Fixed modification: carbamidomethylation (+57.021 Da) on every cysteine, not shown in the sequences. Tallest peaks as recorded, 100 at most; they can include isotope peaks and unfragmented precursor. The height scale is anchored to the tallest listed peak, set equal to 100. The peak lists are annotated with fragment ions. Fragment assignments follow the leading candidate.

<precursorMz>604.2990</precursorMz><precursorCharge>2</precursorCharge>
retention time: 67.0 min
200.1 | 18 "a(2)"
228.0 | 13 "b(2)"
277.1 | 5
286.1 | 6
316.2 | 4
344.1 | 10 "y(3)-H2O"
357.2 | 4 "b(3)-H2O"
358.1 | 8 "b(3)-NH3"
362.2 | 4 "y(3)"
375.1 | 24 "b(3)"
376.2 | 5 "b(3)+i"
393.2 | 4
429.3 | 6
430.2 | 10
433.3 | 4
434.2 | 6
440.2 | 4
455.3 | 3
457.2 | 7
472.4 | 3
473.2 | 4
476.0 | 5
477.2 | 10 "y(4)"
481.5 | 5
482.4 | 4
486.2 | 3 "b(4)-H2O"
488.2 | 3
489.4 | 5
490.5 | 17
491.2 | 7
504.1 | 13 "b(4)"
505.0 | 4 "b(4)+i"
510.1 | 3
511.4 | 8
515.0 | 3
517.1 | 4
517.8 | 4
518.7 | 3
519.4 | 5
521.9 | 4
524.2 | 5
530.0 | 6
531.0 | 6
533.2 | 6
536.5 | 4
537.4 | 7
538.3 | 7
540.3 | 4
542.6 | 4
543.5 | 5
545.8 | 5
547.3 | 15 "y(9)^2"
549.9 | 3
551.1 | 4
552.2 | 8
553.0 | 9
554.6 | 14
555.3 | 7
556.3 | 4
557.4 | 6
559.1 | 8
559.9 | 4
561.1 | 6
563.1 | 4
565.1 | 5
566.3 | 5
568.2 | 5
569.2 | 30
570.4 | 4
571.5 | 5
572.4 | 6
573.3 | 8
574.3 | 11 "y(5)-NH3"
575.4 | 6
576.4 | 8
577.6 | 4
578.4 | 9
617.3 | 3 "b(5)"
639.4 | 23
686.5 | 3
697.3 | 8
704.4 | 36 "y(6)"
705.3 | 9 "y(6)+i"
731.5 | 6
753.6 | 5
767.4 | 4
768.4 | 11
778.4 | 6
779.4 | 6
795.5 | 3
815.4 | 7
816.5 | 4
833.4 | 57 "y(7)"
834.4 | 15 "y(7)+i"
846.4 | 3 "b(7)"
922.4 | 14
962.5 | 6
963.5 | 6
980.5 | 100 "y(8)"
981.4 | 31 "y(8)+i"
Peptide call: NLFELNDNTK
Reliability: 0.99
Theoretical neutral mass: 1206.5881 Da
Backbone bonds with an ion: 7 of 9
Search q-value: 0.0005
Protein's organism: Mesomycoplasma hyopneumoniae

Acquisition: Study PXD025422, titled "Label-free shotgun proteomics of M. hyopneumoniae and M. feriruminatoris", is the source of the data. Species in the dataset: Mesomycoplasma hyopneumoniae 232 and Mycoplasma feriruminatoris. Recorded for this sample: strain: 232; material: cells; medium: Hayflick medium without glucose with 0.5% sodium pyruvate; time: 48 h growth. For digestion, trypsin was used. The fragmentation method was CID, and the measurements were made on LTQ Orbitrap Velos. Fragment m/z values are accurate only to about 0.5.